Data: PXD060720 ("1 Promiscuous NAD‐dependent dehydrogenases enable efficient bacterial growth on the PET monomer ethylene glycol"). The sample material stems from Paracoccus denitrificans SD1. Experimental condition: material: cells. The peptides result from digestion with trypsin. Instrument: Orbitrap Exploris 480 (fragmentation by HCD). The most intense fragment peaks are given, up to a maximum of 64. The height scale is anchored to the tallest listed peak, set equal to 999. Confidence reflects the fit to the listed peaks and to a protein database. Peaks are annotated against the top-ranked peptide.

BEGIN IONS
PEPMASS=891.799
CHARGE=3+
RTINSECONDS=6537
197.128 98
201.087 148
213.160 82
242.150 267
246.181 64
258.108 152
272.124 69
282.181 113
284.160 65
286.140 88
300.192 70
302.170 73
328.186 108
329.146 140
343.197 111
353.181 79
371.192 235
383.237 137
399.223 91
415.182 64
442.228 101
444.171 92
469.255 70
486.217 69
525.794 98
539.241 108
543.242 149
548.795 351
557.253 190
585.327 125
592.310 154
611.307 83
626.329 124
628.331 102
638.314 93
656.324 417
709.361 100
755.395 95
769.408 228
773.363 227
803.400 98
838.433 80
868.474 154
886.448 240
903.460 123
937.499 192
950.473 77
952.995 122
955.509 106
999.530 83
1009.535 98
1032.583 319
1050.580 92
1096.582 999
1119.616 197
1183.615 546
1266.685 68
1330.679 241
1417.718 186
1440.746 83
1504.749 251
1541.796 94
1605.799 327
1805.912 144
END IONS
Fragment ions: 246.18 -> y2 +VK | 383.24 -> y3 +H | 626.33 -> y5 +NE | 773.36 -> y6 +M[+15.9949] | 886.45 -> y7 +L | 999.53 -> y8 +L | 1096.58 -> y9 +P | 548.80 -> y9^2 | 1183.62 -> y10 +S | 592.31 -> y10^2 | 1330.68 -> y11 +F | 1417.72 -> y12 +S | 709.36 -> y12^2 | 1504.75 -> y13 +S | 1605.80 -> y14 +T | 803.40 -> y14^2 | 1805.91 -> y16 +SI | 903.46 -> y16^2 | 953.00 -> y17^2 +V | 1009.54 -> y18^2 +I | 242.15 -> b3 +LGA | 371.19 -> b4 +E | 442.23 -> b5 +A | 557.25 -> b6 +D | 656.32 -> b7 +V | 769.41 -> b8 +I | 868.47 -> b9 +V | 955.51 -> b10 +S | 1032.58 -> y9-64 | 1119.62 -> y10-64 | 1266.69 -> y11-64 | 1440.75 -> y13-64 | 1541.80 -> y14-64 | 353.18 -> b4-18 | 539.24 -> b6-18 | 638.31 -> b7-18 | 937.50 -> b10-18 | 1050.58 -> b11-18 | 343.20 -> a4 | 628.33 -> a7 | 201.09 -> int AE | 213.16 -> int VI | 258.11 -> int GAE | 272.12 -> int AEA | 282.18 -> int IVS-18 | 284.16 -> int SIT-18 | 286.14 -> int ADV | 300.19 -> int IVS | 302.17 -> int SIT | 328.19 -> int DVI | 329.15 -> int GAEA | 399.22 -> int ADVI | 415.18 -> int EADV
Peptide: LGAEADVIVSITSSFSPLLM[+15.9949]NEHVK
Posterior probability: 99%
Chemical formula: C118H193N29O39S
Explained intensity: 90%
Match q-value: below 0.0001
Source protein: Iminosuccinate reductase (bhcD, A1B8Z0)
Species: Paracoccus denitrificans
Measured neutral mass: 2672.375 Da
Order taken from the database: L1-A3, N21-E22, V24-K25